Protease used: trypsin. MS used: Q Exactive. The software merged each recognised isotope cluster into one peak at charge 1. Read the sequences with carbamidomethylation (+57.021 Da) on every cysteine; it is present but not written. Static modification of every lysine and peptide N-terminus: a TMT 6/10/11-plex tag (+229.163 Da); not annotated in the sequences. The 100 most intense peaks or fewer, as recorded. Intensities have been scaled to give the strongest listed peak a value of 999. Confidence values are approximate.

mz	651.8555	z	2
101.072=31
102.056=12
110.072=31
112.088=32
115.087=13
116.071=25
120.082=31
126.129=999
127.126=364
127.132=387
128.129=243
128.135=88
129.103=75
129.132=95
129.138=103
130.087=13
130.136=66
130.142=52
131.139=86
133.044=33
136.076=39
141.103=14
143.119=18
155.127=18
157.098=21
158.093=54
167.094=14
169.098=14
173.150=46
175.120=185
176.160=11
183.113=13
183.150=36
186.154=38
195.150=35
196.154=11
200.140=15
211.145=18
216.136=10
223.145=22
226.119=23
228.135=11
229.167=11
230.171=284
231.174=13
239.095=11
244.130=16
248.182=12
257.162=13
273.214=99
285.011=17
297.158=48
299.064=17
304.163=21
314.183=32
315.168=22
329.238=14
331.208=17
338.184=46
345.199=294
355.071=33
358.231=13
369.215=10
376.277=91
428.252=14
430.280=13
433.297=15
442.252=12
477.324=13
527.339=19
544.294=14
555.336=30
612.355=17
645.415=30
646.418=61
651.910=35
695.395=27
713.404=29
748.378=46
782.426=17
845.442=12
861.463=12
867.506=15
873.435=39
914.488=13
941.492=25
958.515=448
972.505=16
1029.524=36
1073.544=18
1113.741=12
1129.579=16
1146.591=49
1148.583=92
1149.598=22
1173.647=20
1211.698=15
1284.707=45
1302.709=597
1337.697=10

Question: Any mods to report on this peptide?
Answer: None.

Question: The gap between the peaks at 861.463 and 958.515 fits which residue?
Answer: Between the peaks lies a gap of 97.052, matching proline (P), for which the residue mass is 97.053.

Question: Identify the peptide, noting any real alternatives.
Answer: DPIGTCVGVR
ID confidence: very strong, 99%

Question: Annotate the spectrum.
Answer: 126.13 is reporter ion | 1302.71 is precursor | 958.52 is y9 | 127.13 is reporter ion | 127.13 is reporter ion | 345.20 is b1 | 230.17 is tag ion | 128.13 is reporter ion | 175.12 is y1 | 129.14 is reporter ion | 129.13 is reporter ion | 128.14 is reporter ion | 131.14 is reporter ion | 130.14 is reporter ion | 158.09 is y1-NH3 | 130.14 is reporter ion | 748.38 is y7 | 873.44 is b6 | 1029.52 is b8 | 133.04 is imm. C(cam) | 112.09 is imm. R-NH3 | 314.18 is y3-NH3 | 555.34 is b3 | 713.40 is b5 | 695.40 is b5-H2O | 941.49 is y9-NH3 | 527.34 is a3 | 612.36 is b4 | 331.21 is y3 | 972.51 is b7 | 257.16 is y2-NH3 | 430.28 is y4 | 231.17 is tag ion 13C | 442.25 is b2 | 861.46 is y8 | 845.44 is a6 | 369.22 is internal PIGT

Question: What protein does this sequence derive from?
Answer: Transcription termination/antitermination protein NusA (nusA, Q0K9B8), residues 248 to 257.

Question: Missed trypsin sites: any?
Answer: No.